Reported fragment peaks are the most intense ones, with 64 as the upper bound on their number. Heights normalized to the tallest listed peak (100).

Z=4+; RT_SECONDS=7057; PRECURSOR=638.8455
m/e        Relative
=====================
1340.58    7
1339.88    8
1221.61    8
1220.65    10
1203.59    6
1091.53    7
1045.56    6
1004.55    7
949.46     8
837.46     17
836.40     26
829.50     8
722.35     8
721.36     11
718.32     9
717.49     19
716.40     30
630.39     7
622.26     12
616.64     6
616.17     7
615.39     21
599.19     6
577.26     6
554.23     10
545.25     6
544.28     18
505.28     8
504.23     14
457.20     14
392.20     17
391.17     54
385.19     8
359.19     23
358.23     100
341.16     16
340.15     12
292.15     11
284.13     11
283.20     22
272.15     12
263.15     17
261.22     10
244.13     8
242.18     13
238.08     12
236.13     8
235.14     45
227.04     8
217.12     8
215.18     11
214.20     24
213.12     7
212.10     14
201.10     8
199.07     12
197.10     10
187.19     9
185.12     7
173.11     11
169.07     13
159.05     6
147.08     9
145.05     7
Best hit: VYQIPGKPEIVDPASELTASVPNK, very strong, 99%
Mods: none
Molecular formula: C115H186N28O37
Cleavages seen: 12 of 23
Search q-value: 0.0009
Precursor neutral mass: 2551.353 Da
Order not fixed by the main ion series: V1-Y2, P5-A14, S15-E16
Peak assignments: 147.08 (y1) | 261.22 (y2) | 358.23 (y3) | 457.20 (y4) | 544.28 (y5) | 615.39 (y6) | 716.40 (y7) | 829.50 (y8) | 1045.56 (y10) | 721.36 (y21+++) | 263.15 (b2) | 391.17 (b3) | 504.23 (b4) | 1203.59 (b23++) | 244.13 (y2-NH3) | 340.15 (y3-H2O) | 341.16 (y3-NH3) | 235.14 (a2) | 630.39 (a6) | 359.19 (y3 13C) | 392.20 (b3 13C) | 545.25 (y5 13C)

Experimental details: The sample was prepared from Mus musculus. Cleavage enzyme: trypsin. The fragment scans are low resolution (about ±0.5 m/z).